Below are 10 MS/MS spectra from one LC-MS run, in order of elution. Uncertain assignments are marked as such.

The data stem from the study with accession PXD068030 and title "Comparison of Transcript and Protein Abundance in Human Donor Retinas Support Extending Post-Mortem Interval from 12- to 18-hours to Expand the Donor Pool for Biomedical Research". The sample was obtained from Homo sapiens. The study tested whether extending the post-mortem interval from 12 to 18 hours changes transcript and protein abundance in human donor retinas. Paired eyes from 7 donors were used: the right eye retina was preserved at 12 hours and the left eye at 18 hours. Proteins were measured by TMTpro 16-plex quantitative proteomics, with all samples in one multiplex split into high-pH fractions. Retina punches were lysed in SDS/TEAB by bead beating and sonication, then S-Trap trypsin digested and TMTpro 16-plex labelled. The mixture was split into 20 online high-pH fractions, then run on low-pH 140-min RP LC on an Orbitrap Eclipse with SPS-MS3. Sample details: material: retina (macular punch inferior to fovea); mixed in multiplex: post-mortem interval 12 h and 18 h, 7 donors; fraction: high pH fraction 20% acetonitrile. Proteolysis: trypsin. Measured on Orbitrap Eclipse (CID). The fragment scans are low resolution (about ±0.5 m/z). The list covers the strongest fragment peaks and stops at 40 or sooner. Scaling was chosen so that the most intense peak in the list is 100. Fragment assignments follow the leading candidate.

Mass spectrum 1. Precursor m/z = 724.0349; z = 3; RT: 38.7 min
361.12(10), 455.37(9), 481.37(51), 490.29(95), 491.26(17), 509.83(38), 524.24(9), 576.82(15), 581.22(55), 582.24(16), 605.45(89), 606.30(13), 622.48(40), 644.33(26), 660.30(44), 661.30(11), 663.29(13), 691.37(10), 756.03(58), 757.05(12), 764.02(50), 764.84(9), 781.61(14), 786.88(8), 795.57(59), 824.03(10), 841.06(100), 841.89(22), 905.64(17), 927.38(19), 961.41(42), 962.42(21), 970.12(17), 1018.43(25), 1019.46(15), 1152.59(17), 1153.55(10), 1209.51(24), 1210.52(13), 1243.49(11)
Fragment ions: 361.12: y3 | 481.37: y9^2 | 490.29: b2 | 491.26: b2 M+1 | 509.83: y10^2 | 524.24: y4 | 576.82: b9^2 | 581.22: y5 | 582.24: y5 M+1 | 605.45: b10^2 | 622.48: y12^2 | 660.30: b4 | 661.30: b4 M+1 | 756.03: y15^2 | 795.57: b14^2 | 824.03: b15^2 | 841.06: y17^2 | 905.64: b16^2 | 927.38: b7 | 961.41: y9 | 962.42: y9 M+1 | 970.12: b17^2 | 1018.43: y10 | 1019.46: y10 M+1 | 1152.59: b9 | 1153.55: b9 M+1 | 1209.51: b10 | 1210.52: b10 M+1 | 1243.49: y12
Top hit: [TMTpro]-GQP[Oxidation]GPP[Oxidation]GPQGPP[Oxidation]GIGYEGR
Chance of being right: 65%
Competing matches: something unlisted - 35%

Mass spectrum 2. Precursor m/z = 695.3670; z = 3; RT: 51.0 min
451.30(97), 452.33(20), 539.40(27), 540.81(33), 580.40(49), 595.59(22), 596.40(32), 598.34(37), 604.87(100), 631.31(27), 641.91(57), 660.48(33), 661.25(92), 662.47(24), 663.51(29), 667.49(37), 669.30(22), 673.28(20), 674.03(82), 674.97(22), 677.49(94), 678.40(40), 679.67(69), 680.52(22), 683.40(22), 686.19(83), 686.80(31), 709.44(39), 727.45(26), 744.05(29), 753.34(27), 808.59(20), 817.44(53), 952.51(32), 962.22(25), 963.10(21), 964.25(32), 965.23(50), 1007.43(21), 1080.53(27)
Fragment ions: 451.30: y1 | 452.33: y1 M+1 | 539.40: y6^2 | 580.40: y2-H2O | 598.34: y2 | 661.25: y8^2 | 744.05: b10^2 | 808.59: b11-H2O^2 | 817.44: b11^2 | 964.25: y5 | 1007.43: b6
Top hit: [TMTpro]-EVTEEDLN[Deamidated]NHFK[TMTpro]
Chance of being right: 60%
Competing matches: [TMTpro]-EVTEEDLNN[Deamidated]HFK[TMTpro] - 35%
These differ only in where the modification sits.

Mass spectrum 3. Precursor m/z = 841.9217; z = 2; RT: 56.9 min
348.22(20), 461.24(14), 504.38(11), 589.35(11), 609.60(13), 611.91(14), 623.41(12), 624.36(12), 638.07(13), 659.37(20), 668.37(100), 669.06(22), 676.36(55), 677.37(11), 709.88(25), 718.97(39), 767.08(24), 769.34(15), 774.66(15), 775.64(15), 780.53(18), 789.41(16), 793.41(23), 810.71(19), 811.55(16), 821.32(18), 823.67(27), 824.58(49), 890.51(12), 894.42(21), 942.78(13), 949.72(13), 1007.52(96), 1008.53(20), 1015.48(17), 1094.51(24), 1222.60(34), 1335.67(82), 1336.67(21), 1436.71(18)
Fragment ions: 348.22: a1 or y3 | 461.24: y4 | 589.35: y5 or b3-H2O | 659.37: y6-NH3 | 676.36: y6 | 677.37: y6 M+1 | 789.41: y7 | 793.41: b5 | 890.51: y8 | 894.42: b6 | 1007.52: b7 | 1008.53: b7 M+1 | 1094.51: b8 | 1222.60: b9 | 1335.67: b10 | 1336.67: b10 M+1 | 1436.71: b11
Top hit: [TMTpro]-AC[Carbamidomethyl]ADATLSQITNN
Chance of being right: 99%
Calculated mass: 1681.8266 Da; Matched intensity: 49%; Specificity: one end was not made by the enzyme; Order not shown by the fragments: A1-A5

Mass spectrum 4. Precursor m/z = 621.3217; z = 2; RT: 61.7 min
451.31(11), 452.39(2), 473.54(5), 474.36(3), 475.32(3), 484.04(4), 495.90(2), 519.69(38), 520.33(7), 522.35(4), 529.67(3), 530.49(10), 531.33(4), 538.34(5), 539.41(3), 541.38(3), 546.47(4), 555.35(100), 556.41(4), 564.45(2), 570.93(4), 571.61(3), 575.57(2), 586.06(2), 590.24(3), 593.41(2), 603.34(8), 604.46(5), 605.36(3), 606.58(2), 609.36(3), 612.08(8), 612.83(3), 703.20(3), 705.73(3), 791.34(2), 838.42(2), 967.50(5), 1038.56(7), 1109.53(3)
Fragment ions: 838.42: b5 | 967.50: b6 | 1038.56: b7 | 1109.53: b8
Top hit: [TMTpro]-FADLSEAAN
Chance of being right: 90%
Calculated mass: 1240.6260 Da; Matched intensity: 6%; Specificity: one end was not made by the enzyme; Order not shown by the fragments: F1-S5

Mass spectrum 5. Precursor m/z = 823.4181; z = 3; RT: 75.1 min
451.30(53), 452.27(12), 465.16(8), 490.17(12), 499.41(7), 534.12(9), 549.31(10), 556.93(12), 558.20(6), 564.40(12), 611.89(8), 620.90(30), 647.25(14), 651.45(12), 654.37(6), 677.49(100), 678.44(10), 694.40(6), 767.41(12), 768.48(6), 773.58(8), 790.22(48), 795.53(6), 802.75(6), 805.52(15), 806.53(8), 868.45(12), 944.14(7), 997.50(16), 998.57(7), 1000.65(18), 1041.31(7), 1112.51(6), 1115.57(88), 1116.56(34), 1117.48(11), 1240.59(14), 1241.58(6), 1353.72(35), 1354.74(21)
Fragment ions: 451.30: y1 | 452.27: y1 M+1 | 499.41: b6^2 | 556.93: b7^2 | 558.20: y7^2 | 564.40: y2 | 611.89: b8-H2O^2 | 620.90: b8^2 | 651.45: y3 | 654.37: b3 | 677.49: b9^2 | 767.41: b4 | 768.48: b4 M+1 | 868.45: b5 | 944.14: b14-H2O^2 | 997.50: b6 | 998.57: b6 M+1 | 1000.65: b15-H2O^2 | 1112.51: b7 | 1115.57: y7 | 1116.56: y7 M+1 | 1240.59: b8 | 1241.58: b8 M+1 | 1353.72: b9 | 1354.74: b9 M+1
Top hit: [TMTpro]-YADLTEDQLPSC[Trioxidation]ESLK[TMTpro]
Chance of being right: 85%
Competing matches: something unlisted - 15%
Calculated mass: 2467.2285 Da; Matched intensity: 75%; Order not shown by the fragments: Y1-D3, P10-E13

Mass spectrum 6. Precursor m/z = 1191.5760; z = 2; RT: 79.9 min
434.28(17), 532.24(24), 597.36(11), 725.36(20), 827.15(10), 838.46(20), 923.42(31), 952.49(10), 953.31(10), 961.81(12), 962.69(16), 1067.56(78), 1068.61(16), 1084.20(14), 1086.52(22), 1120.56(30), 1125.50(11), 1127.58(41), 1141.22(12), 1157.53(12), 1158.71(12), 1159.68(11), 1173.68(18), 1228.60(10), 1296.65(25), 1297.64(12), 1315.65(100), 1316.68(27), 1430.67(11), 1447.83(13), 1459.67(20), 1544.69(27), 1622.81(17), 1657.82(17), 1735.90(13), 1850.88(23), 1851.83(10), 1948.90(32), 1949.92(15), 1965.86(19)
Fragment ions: 434.28: b1 | 532.24: y4 | 597.36: b2 | 725.36: b3 | 838.46: b4 | 923.42: y7 | 952.49: b5 | 1067.56: b6 | 1068.61: b6 M+1 | 1086.52: y8 | 1157.53: y9 | 1228.60: y10 | 1296.65: b9 | 1315.65: y11 | 1316.68: y11 M+1 | 1430.67: y12 | 1459.67: b10 | 1544.69: y13 | 1622.81: b11 | 1657.82: y14 | 1735.90: b12 | 1850.88: b13 | 1851.83: b13 M+1 | 1948.90: y16 | 1949.92: y16 M+1 | 1965.86: b14
Top hit: [TMTpro]-EYQLNDSAAYYLN[Deamidated]DLER
Chance of being right: 99%
Calculated mass: 2381.1348 Da; Matched intensity: 74%; Order not shown by the fragments: L15-R17

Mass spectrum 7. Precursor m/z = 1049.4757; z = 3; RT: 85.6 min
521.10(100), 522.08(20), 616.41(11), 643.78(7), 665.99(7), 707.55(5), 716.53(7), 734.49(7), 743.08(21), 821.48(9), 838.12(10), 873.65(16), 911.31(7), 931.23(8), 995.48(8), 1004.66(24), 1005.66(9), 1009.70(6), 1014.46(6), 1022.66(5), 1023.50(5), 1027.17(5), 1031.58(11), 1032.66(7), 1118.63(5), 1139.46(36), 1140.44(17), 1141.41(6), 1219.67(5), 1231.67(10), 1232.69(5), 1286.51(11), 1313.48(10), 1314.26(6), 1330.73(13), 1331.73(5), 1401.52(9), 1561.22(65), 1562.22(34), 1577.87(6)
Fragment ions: 521.10: y9^2 | 616.41: b9^2 | 665.99: b10^2 | 734.49: b4 | 821.48: b5 | 838.12: b14^2 | 873.65: b15^2 | 931.23: b16^2 | 995.48: b17-H2O^2 | 1004.66: b17^2 | 1014.46: y19^2 | 1219.67: b21^2 | 1231.67: b9 | 1232.69: b9 M+1 | 1330.73: b10 | 1331.73: b10 M+1
Top hit: [TMTpro]-GVC[Carbamidomethyl]ISPEAIVTADGADFPMDSSN[Deamidated]GNC[Carbamidomethyl]R selected as M+1
Chance of being right: 50%
Competing matches: [TMTpro]-GVC[Carbamidomethyl]ISPEAIVTADGADFPMDSSNGN[Deamidated]C[Carbamidomethyl]R selected as M+1 - 10%; something unlisted - 40%

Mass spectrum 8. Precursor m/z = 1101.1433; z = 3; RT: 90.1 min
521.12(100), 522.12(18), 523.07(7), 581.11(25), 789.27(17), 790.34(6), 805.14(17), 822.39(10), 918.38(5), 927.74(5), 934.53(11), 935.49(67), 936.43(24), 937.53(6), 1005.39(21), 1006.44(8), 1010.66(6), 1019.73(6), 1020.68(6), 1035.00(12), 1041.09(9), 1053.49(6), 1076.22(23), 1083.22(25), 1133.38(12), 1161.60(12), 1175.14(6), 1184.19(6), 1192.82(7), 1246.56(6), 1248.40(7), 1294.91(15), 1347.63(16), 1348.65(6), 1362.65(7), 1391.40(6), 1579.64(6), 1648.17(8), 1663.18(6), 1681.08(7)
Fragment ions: 789.27: y7 | 790.34: y7 M+1 | 805.14: b10^2 | 822.39: b4 | 918.38: y8 | 934.53: b13^2 | 935.49: b5 | 936.43: b5 M+1 | 1005.39: y9 | 1006.44: y9 M+1 | 1076.22: b16-H2O^2 | 1133.38: y10 | 1161.60: b7 | 1175.14: y21-H2O^2 | 1192.82: b18^2 | 1246.56: y11 | 1347.63: b8 or y12
Top hit: [TMTpro]-C[Carbamidomethyl]VEELPEWNFDGSSTLQSEGSNSDM[Oxidation]Y
Chance of being right: 90%
Calculated mass: 3300.4036 Da; Matched intensity: 47%; Specificity: one end was not made by the enzyme; Order not shown by the fragments: C1-E4, P6-E7, W8-F10, D11-S13, S14-T15, G20-Y26

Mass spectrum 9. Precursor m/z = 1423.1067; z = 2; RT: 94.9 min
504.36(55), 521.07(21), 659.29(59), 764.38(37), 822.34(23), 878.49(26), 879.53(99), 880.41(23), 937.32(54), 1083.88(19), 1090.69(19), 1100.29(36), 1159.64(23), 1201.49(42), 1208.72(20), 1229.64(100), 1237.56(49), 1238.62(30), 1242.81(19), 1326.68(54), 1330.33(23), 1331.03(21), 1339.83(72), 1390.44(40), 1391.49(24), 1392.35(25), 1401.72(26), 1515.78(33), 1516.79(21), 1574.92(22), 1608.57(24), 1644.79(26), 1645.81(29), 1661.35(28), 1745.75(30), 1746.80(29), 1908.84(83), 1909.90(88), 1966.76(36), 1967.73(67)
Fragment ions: 504.36: b2 | 659.29: y6 | 764.38: b4 | 822.34: y7 | 879.53: b5 | 880.41: b5 M+1 | 937.32: y8 | 1090.69: b7 | 1100.29: y9 | 1201.49: y10 | 1237.56: b8 | 1238.62: b8 M+1 | 1330.33: y11 | 1515.78: b10 | 1516.79: b10 M+1 | 1608.57: y13 | 1644.79: b11 | 1645.81: b11 M+1 | 1745.75: b12 | 1746.80: b12 M+1 | 1908.84: b13 | 1909.90: b13 M+1 | 1966.76: y16
Top hit: [TMTpro]-AQPYDPNFYDETYDYGGFTMM[Oxidation]
Chance of being right: 95%
Calculated mass: 2844.1896 Da; Matched intensity: 61%; Specificity: one end was not made by the enzyme; Order not shown by the fragments: A1-Q2, P3-Y4, P6-N7, Y9-D10, G16-M21

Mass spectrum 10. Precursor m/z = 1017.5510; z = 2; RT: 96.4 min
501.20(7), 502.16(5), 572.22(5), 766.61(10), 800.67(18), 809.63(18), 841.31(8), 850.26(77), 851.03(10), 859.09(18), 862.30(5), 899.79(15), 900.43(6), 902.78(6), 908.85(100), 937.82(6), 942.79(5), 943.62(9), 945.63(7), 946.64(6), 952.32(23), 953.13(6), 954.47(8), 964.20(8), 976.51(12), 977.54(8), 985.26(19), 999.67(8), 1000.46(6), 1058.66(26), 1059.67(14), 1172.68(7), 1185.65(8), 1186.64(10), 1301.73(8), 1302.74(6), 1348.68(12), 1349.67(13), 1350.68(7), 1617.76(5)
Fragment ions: 862.30: y8 | 945.63: b6 | 976.51: y9 | 977.54: y9 M+1 | 1058.66: b7 | 1059.67: b7 M+1 | 1172.68: b8 | 1301.73: b9 | 1302.74: b9 M+1 | 1617.76: b12
Top hit: [TMTpro]-LIVDEAINEDNSVVSL
Chance of being right: 90%
Calculated mass: 2033.0853 Da; Matched intensity: 18%; Specificity: one end was not made by the enzyme; Order not shown by the fragments: L1-A6, D10-S12, V13-L16